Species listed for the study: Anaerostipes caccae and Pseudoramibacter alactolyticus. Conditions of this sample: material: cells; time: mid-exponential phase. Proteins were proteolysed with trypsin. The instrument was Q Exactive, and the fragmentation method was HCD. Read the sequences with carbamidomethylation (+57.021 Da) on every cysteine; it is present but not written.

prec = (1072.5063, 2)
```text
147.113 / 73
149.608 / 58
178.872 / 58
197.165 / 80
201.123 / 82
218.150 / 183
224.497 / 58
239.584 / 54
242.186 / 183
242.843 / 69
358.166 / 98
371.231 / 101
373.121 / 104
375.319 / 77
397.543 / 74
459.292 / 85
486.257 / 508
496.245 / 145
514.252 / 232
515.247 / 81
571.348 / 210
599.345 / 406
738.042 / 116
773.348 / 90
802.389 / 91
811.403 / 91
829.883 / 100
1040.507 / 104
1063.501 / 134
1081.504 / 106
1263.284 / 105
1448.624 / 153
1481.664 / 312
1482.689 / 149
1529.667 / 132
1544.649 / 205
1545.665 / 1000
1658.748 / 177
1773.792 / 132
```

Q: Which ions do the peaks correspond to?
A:
147.113  y1 +K
218.150  y2 +A
459.292  y4 +QI
1448.624  y11
1545.665  y12 +P
773.348  y12²⁺
1658.748  y13 +L
829.883  y13²⁺
1773.792  y14 +D
242.186  b2 +LK
371.231  b3 +E
486.257  b4 +D
599.345  b5 +L
201.123  y2-NH3
571.348  a5
1040.507  precursor-CH4SO²⁺
1063.501  precursor-H2O²⁺
373.121  internal PDC

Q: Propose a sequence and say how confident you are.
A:
  LKEDLPDCYEQFM[Oxidation]QIAK, high

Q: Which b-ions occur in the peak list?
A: b2, b3, b4 and b5.

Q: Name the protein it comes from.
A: Pyruvate, phosphate dikinase (ppdK, B0MAG9, Anaerostipes caccae), residues 294 to 310.

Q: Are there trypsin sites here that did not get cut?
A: n = 1; after K2.